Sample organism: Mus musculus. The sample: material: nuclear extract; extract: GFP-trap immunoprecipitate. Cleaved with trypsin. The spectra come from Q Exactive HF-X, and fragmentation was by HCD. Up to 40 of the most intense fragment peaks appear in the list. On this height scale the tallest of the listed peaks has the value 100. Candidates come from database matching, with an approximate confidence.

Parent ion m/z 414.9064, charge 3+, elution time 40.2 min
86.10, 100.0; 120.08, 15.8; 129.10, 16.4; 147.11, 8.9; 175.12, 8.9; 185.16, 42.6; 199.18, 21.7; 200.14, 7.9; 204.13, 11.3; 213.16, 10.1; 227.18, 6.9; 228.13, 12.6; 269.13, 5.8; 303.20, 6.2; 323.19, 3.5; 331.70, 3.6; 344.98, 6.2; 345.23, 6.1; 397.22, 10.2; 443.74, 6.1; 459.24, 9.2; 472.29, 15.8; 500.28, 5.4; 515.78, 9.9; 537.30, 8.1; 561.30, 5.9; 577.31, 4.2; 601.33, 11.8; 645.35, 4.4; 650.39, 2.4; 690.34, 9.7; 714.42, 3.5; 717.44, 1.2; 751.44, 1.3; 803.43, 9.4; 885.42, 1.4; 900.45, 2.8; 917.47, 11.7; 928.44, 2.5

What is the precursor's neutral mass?
Neutral mass: 1241.697 Da; formula: (m/z − 1.00728) × 3.

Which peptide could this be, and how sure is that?
LVINLEEREK (0.99)

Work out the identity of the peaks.
L/I immonium (86.10) | a2 (185.16) | y1-H2O (129.10) | internal IN (228.13) | y7 (917.47) | b2 (213.16) | y8(2+) (515.78) | y5 (690.34) | y6 (803.43) | y7(2+) (459.24) | y1 (147.11) | internal IN-CO (200.14) | y4 (561.30) | y7-NH3 (900.45)

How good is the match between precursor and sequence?
Error -0.5 ppm vs. calculated m/z 414.9066.

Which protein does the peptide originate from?
Polycomb group RING finger protein 6 (Pcgf6, Q99NA9), residues 201 to 210.

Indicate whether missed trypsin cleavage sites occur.
1 altogether: after R8.